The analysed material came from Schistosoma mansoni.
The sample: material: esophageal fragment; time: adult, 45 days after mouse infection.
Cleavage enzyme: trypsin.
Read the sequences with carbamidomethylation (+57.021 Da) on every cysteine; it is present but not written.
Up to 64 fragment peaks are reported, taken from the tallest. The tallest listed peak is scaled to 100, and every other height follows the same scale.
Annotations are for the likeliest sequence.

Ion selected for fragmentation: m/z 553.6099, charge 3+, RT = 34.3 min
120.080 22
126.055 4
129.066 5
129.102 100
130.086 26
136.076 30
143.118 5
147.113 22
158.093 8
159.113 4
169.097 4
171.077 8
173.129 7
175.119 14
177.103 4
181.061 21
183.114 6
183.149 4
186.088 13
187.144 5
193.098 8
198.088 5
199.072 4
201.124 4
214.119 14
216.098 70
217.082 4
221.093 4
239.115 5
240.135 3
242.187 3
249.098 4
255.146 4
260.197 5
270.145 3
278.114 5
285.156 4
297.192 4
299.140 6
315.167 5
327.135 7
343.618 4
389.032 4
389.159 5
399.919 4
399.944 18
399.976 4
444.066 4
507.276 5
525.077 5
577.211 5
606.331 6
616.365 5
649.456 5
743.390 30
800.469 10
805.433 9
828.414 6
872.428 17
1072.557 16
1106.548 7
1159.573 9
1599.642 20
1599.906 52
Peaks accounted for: 147.113 is y1; 260.197 is y2; 606.331 is y5; 743.390 is y6; 872.428 is y7; 1072.557 is y9; 1159.573 is y10; 216.098 is b2; 315.167 is b3; 129.102 is y1-H2O; 130.086 is y1-NH3; 242.187 is y2-H2O; 198.088 is b2-H2O; 199.072 is b2-NH3; 285.156 is internal VNA
Assignment: SQVNASSIEHSQMLK
Match confidence: 99%
Molecular formula: C68H115N21O25S
Precursor mass error: -0.9 ppm
Intensity explained: 44%
Protein match: Putative tuberin (A0A3Q0KNZ6)
Residues: 557-571
Taxon: Schistosoma mansoni